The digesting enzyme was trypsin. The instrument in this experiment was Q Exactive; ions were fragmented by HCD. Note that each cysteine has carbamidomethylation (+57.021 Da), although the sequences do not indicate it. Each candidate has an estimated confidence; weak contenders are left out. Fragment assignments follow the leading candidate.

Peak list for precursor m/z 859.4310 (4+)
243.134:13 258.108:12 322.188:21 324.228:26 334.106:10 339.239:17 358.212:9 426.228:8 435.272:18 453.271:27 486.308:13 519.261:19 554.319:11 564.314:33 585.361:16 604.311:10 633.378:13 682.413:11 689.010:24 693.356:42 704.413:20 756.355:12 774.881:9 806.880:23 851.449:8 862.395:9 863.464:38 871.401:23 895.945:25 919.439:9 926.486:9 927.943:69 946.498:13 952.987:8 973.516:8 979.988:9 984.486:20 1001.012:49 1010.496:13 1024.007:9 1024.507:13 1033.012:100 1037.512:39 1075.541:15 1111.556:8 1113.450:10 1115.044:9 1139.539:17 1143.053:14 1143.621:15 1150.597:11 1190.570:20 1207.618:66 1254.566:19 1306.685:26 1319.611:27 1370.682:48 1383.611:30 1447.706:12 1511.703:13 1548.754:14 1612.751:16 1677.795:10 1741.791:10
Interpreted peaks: [(322.188, "y(2) +FR"), (435.272, "y(3) +I"), (564.314, "y(4) +E"), (693.356, "y(5) +E"), (863.464, "y(7) +GL"), (1010.496, "y(8) +M(+15.99)"), (1139.539, "y(9) +E"), (1254.566, "y(10) +D"), (1383.611, "y(11) +E"), (1511.703, "y(12) +K"), (756.355, "y(12)²⁺"), (1612.751, "y(13) +T"), (806.880, "y(13)²⁺"), (1741.791, "y(14) +E"), (871.401, "y(14)²⁺"), (927.943, "y(15)²⁺ +L"), (984.486, "y(16)²⁺ +I"), (1033.012, "y(17)²⁺ +P"), (689.010, "y(17)³⁺"), (1143.053, "y(19)²⁺ +GY"), (339.239, "b(3) +KPI"), (486.308, "b(4) +F"), (633.378, "b(5) +F"), (704.413, "b(6) +A"), (851.449, "b(7) +M(+15.99)"), (426.228, "b(7)²⁺"), (1037.512, "b(9) +AD"), (519.261, "b(9)²⁺"), (1150.597, "b(10) +L"), (1207.618, "b(11) +G"), (604.311, "b(11)²⁺"), (1370.682, "b(12) +Y"), (946.498, "y(8)-CH4SO"), (1075.541, "y(9)-CH4SO"), (1190.570, "y(10)-CH4SO"), (1319.611, "y(11)-CH4SO"), (1447.706, "y(12)-CH4SO"), (1548.754, "y(13)-CH4SO"), (774.881, "y(13)-CH4SO²⁺"), (1677.795, "y(14)-CH4SO"), (862.395, "y(14)-H2O²⁺"), (895.945, "y(15)-CH4SO²⁺"), (919.439, "y(15)-NH3²⁺"), (1001.012, "y(17)-CH4SO²⁺"), (1024.007, "y(17)-H2O²⁺"), (1024.507, "y(17)-NH3²⁺"), (973.516, "b(9)-CH4SO"), (1143.621, "b(11)-CH4SO"), (1306.685, "b(12)-CH4SO"), (243.134, "LE internal"), (324.228, "PIL internal"), (334.106, "M(+15.99)AD internal"), (358.212, "PIF internal"), (453.271, "PILE internal"), (554.319, "PILET internal"), (682.413, "PILETK internal")]
Top candidate: KPIFFAM(+15.99)ADLGYPILETKEDEM(+15.99)GLEEIFR (near certain)
Calculated monoisotopic mass: 3433.6826 Da
Bond coverage: 23 of 28
Taxon: Acetivibrio thermocellus
Precursor neutral mass: 3433.695 Da
Residues whose order the peaks leave open: K1-I3, A8-D9, G23-L24, F28-R29